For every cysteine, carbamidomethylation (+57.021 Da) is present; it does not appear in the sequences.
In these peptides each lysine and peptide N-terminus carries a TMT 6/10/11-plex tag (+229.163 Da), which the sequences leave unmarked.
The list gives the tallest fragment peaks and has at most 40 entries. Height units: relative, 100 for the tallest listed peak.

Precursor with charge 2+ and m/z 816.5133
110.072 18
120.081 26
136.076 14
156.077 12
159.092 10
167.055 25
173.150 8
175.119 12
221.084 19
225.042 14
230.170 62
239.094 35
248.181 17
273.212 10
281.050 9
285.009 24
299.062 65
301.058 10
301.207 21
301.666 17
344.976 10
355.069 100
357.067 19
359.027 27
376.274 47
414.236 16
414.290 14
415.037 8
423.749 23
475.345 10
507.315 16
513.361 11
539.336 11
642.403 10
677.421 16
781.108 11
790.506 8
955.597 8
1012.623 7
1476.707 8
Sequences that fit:
  AIVESLLGIMK [0.99]
Formula: C69[13C]8H136N14[15N]2O19S
Calculated mass: 1631.0097 Da
Matched intensity: 28%
Cleavages seen: 9 of 10
Taxon: Oceanidesulfovibrio marinus
Neutral mass: 1631.012 Da
Fragment matches: cleaved tag 230.170; a1 273.212; b1 301.207; y1 376.274; b2 414.290; y2 507.315; b3 513.361; b4 642.403; y4 677.421; y5 790.506; b7 955.597; b8 1012.623

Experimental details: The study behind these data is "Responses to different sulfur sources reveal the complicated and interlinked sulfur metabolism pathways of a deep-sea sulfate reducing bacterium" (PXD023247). Biological source: Oceanidesulfovibrio marinus. Experimental condition: run type: fraction series; strain: CS1; material: cells. The proteins were cleaved with trypsin. The instrument in this experiment was Q Exactive Plus; ions were fragmented by HCD.